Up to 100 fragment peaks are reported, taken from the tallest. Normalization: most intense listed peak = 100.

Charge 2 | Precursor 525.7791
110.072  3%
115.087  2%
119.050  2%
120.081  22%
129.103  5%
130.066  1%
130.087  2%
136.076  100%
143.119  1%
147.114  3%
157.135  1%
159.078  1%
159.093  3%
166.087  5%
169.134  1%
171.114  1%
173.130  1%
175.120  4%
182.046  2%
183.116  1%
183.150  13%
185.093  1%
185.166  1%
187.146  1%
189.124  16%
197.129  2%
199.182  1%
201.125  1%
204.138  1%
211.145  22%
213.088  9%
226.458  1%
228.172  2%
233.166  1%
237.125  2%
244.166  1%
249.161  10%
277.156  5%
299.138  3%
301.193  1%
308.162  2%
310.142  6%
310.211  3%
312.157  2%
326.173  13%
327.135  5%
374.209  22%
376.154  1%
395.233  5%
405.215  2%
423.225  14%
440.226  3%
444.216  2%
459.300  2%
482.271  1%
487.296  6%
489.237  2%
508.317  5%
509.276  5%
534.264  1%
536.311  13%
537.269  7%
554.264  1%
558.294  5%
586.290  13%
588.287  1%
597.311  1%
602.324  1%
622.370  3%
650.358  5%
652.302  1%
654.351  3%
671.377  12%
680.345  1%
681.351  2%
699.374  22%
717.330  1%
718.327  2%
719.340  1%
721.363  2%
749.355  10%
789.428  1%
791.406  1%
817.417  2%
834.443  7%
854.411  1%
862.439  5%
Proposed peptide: LPDPLYYIG - fairly high
Modifications: none
Mass error: +0.3 ppm
Intensity explained: 71%
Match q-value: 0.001
From protein: Acid phosphatase (LOC123150066, A0A3B6U5R3)
Organism: Triticum aestivum
Annotation: y2 at 189.124 | b2 at 211.145 | b3 at 326.173 | b4 at 423.225 | b5 at 536.311 | b6 at 699.374 | b7 at 862.439 | y2-H2O at 171.114 | b3-H2O at 308.162 | b4-H2O at 405.215 | a2 at 183.150 | a4 at 395.233 | a5 at 508.317 | a6 at 671.377 | a7 at 834.443 | internal PD-CO at 185.093 | internal PD at 213.088 | internal LY-CO at 249.161 | internal LY at 277.156 | internal YY-CO at 299.138 | internal PDP at 310.142 | internal YY at 327.135 | internal PLY at 374.209 | internal DPLY at 489.237 | internal PDPLY at 586.290 | internal PLYYI at 650.358 | internal PDPLYY at 749.355 | Imm-Y at 136.076

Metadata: The protein sample was treated with trypsin for digestion. Dissociation method: HCD.